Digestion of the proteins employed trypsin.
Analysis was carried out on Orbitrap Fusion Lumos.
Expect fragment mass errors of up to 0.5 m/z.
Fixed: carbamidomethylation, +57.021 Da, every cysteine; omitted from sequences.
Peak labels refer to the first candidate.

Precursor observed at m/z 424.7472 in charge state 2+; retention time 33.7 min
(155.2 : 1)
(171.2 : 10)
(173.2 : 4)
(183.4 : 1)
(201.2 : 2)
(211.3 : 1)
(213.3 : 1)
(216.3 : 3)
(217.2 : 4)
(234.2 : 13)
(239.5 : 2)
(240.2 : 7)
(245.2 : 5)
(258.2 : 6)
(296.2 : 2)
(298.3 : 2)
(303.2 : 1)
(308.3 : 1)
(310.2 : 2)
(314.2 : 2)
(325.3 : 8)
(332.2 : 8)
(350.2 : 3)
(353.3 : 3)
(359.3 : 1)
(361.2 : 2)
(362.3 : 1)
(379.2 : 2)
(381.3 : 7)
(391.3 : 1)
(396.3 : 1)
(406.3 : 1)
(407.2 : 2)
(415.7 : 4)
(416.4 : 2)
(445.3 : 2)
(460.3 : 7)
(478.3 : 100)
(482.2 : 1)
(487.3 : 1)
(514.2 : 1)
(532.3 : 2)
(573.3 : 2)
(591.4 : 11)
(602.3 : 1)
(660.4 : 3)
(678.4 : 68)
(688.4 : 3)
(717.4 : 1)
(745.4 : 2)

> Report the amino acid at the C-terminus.
Lysine [K].

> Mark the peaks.
  234.2 y2
  381.3 y3
  478.3 y4
  591.4 y5
  678.4 y6
  171.2 b2
  258.2 b3
  216.3 y2-H2O
  217.2 y2-NH3
  460.3 y4-H2O
  573.3 y5-H2O
  660.4 y6-H2O
  240.2 b3-H2O
  353.3 b4-H2O
  415.7 parent-H2O^2+

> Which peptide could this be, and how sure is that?
GLSLPFSK
Assignment confidence: near certain, 99%
Not ruled out: none